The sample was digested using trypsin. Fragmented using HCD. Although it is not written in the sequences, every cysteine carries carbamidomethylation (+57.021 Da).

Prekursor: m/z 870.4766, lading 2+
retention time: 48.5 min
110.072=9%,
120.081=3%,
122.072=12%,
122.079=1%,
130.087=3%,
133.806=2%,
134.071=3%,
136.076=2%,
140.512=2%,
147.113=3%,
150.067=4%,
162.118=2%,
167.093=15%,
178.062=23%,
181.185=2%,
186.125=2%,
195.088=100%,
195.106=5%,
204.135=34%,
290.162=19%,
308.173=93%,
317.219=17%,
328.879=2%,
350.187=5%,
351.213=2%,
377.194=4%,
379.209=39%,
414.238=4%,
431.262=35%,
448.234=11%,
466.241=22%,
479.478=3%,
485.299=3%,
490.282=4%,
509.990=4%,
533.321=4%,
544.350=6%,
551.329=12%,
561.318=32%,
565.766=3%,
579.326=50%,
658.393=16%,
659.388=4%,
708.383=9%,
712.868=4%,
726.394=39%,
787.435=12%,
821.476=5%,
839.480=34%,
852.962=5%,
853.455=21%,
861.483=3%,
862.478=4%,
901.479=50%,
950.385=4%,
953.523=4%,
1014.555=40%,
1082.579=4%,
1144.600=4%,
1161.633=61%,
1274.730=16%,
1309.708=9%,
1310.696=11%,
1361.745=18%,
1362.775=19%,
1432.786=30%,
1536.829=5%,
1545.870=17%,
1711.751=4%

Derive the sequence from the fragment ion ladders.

Since the precursor at m/z 870.4766 has charge 2+, its neutral mass is 1738.939 Da.

y ladder (C-terminus first), start = water + proton (19.018):
y1 147.113: +128.095 = K
y2 204.135: +57.022 = G
y3 317.219: +113.084 = L/I
y4 431.262: +114.043 = N
y5 544.350: +113.088 = L/I
y6 658.393: +114.043 = N
y7 787.435: +129.042 = E
y8 901.479: +114.044 = N
y9 1014.555: +113.076 = L/I
y10 1161.633: +147.078 = F
y11 1274.730: +113.097 = L/I
y12 1361.745: +87.015 = S
y13 1432.786: +71.041 = A
y14 1545.870: +113.084 = L/I
Mass difference, last y ion to MH+: 194.08 = a gap, perhaps G + H

b ladder (N-terminus first), start = proton (1.007):
b2 195.088: +194.081 = a gap, perhaps G + H
b3 308.173: +113.085 = L/I
b4 379.209: +71.036 = A
b5 466.241: +87.032 = S
b6 579.326: +113.085 = L/I
b7 726.394: +147.068 = F
b8 839.480: +113.086 = L/I
b9 953.523: +114.043 = N
b10 1082.579: +129.056 = E
b12 1309.708: +227.129 = a gap, perhaps A + R, or L/I + N, or Q + V
b14 1536.829: +227.121 = a gap, perhaps A + R, or L/I + N, or Q + V
Final b -> MH+ less water: 185.11 = a gap, perhaps G + K

Combined: {194.081}LASLFLNENLNLGK. These steps give only the mass of each gap. I and L are not distinguished.

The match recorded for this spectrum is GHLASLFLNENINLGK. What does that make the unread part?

194.081 Da is GH, whose residues add up to 194.080.
Total: 1738.937 Da calculated, 1738.939 Da from the precursor.

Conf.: high
Peaks accounted for: 110.07 [immonium H], 120.08 [immonium F], 130.09 [y1-NH3], 147.11 [y1], 167.09 [a2], 186.13 [y2-H2O], 195.09 [b2], 204.14 [y2], 290.16 [b3-H2O], 308.17 [b3], 317.22 [y3], 351.21 [a4], 379.21 [b4], 414.24 [y4-NH3], 431.26 [y4], 448.23 [b5-H2O], 466.24 [b5], 544.35 [y5], 551.33 [a6], 561.32 [b6-H2O], 579.33 [b6], 658.39 [y6], 708.38 [b7-H2O], 726.39 [b7], 787.44 [y7], 821.48 [b8-H2O], 839.48 [b8], 861.48 [p-H2O++], 901.48 [y8], 953.52 [b9], 1014.56 [y9], 1082.58 [b10], 1144.60 [y10-NH3], 1161.63 [y10], 1274.73 [y11], 1309.71 [b12], 1361.75 [y12], 1432.79 [y13], 1536.83 [b14], 1545.87 [y14]